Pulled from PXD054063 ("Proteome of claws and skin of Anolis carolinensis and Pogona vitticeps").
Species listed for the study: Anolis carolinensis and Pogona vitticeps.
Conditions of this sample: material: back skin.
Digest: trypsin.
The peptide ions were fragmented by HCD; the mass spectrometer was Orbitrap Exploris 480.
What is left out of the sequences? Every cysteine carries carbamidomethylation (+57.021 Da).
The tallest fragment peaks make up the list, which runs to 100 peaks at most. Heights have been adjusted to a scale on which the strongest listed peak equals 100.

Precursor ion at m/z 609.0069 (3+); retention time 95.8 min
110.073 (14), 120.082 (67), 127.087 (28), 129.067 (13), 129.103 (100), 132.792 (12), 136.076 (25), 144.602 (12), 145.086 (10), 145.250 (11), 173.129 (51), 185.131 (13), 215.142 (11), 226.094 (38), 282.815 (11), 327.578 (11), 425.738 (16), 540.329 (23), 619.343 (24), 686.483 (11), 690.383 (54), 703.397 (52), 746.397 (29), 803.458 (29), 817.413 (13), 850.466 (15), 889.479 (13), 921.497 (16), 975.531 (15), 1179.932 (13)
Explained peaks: 619.343 -> y6, 690.383 -> y7 +A, 803.458 -> y8 +I, 975.531 -> y10 +AT, 540.329 -> b4, 703.397 -> b5 +Y, 850.466 -> b6 +F, 425.738 -> b6(2+), 921.497 -> b7 +A, 129.103 -> y1-H2O, 185.131 -> internal-IA, 215.142 -> internal-TI, 120.082 -> imm F, 136.076 -> imm Y
Peptide: [Carbamyl]-RVIQYFATIAAASDKK 30%
Observed mass: 1823.999 Da